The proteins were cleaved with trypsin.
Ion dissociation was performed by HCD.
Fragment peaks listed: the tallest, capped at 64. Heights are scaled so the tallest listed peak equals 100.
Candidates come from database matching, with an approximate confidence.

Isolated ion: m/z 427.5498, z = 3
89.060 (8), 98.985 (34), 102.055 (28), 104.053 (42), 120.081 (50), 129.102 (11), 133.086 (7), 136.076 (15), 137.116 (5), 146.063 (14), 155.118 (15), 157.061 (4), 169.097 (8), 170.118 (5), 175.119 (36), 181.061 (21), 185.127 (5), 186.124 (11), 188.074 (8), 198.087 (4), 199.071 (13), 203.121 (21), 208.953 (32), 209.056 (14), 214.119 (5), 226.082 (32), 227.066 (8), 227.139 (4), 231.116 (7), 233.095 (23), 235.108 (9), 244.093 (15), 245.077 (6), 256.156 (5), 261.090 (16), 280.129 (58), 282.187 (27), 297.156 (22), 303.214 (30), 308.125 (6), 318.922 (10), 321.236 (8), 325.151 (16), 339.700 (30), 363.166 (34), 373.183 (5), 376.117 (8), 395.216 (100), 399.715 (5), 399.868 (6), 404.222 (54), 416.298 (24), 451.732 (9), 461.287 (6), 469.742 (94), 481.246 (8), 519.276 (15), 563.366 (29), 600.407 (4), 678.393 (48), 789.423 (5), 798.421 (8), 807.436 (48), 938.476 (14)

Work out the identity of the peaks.
175.119: y1; 303.214: y2; 416.298: y3; 563.366: y4; 282.187: y4++; 678.393: y5; 339.700: y5++; 807.436: y6; 404.222: y6++; 938.476: y7; 469.742: y7++; 519.276: y8++; 244.093: b2; 789.423: y6-H2O; 395.216: y6-H2O++; 226.082: b2-H2O; 227.066: b2-NH3; 325.151: b3-H2O; 102.055: a1; 186.124: NV-CO internal; 203.121: VM-CO internal; 214.119: NV internal; 231.116: VM internal; 233.095: ME-CO internal; 245.077: ED internal; 261.090: ME internal; 376.117: MED internal; 104.053: imm M; 120.081: imm F

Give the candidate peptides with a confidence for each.
ENVMEDFLKR
ID confidence: very strong
Alternatives: none close